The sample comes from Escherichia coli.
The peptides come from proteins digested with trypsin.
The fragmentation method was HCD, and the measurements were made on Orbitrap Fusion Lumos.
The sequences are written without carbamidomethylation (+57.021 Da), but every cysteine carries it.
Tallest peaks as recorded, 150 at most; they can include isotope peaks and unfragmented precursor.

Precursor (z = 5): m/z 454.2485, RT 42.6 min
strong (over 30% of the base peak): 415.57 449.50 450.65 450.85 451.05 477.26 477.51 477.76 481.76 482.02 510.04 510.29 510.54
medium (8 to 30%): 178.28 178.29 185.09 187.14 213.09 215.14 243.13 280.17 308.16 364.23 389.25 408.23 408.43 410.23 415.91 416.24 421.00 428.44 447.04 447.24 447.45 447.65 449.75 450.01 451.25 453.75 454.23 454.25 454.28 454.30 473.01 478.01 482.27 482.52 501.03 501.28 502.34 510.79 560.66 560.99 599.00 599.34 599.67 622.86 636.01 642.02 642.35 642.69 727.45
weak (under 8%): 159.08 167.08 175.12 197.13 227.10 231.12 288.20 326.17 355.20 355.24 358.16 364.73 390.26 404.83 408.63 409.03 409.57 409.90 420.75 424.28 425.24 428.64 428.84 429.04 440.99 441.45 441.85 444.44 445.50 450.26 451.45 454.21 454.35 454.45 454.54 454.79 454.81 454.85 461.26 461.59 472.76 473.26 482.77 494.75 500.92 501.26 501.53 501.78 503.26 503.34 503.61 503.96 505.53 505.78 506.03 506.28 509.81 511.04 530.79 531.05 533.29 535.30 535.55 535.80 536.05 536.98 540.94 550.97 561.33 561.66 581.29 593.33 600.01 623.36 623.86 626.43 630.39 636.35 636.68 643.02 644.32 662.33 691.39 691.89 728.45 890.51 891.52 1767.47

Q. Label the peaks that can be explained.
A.
175.12: y1
288.20: y2
389.25: y3
502.34: y4
630.39: y5
727.45: y6
364.23: y6^2+
890.51: y7
509.81: y8^2+
622.86: y10^2+
415.57: y10^3+
691.39: y11^2+
461.26: y11^3+
503.96: y12^3+
536.98: y13^3+
560.66: y14^3+
599.00: y15^3+
642.02: y16^3+
408.23: y17^5+
428.44: y18^5+
213.09: b2-H2O
326.17: b3-H2O
503.26: b9-H2O^2+
450.65: parent-H2O^5+
450.85: parent-NH3^5+
454.25: parent^5+
355.20: internal-PEK
358.16: internal-LED
364.73: y6^2+ 13C
390.26: y3 13C
408.43: y17^5+ 13C
408.63: y17^5+ 13C2
415.91: y10^3+ 13C
416.24: y10^3+ 13C2
428.64: y18^5+ 13C
428.84: y18^5+ 13C2
429.04: y18^5+ 13C3
451.05: parent-NH3^5+ 13C
451.25: parent-NH3^5+ 13C2
451.45: parent-NH3^5+ 13C3
461.59: y11^3+ 13C
503.34: y4 13C
560.99: y14^3+ 13C
561.33: y14^3+ 13C2
561.66: y14^3+ 13C3
599.34: y15^3+ 13C
599.67: y15^3+ 13C2
600.01: y15^3+ 13C3
623.36: y10^2+ 13C
623.86: y10^2+ 13C2
642.35: y16^3+ 13C
642.69: y16^3+ 13C2
643.02: y16^3+ 13C3
691.89: y11^2+ 13C
728.45: y6 13C
891.52: y7 13C

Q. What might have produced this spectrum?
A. ETLEDAVKHPEKYPQLTIR (secure)